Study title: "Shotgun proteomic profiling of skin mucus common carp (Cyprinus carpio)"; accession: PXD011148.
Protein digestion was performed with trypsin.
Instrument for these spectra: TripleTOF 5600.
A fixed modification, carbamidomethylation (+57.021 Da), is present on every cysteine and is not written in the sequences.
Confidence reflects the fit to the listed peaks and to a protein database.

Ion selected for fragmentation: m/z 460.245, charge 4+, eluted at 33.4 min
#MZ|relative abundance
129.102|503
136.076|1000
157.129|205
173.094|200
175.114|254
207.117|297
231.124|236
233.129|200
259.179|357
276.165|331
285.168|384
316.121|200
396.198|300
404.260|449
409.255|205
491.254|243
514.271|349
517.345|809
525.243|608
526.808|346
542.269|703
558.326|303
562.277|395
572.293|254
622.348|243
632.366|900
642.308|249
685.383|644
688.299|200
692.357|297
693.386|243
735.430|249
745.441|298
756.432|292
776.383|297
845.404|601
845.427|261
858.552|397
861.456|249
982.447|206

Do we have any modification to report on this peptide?
Yep: oxidation on M7.

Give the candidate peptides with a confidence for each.
QRQEYQM[+15.9949]LLDIKTR, probability 99%

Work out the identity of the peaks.
m/z 136.076: Y immonium
m/z 207.117: b3^2+
m/z 259.179: y4^2+
m/z 276.165: y2
m/z 285.168: b2
m/z 396.198: b3-17
m/z 404.260: y3
m/z 514.271: a4
m/z 517.345: y4
m/z 525.243: b4-17
m/z 542.269: b4
m/z 558.326: y9-18^2+
m/z 632.366: y5
m/z 688.299: b5-17
m/z 858.552: y7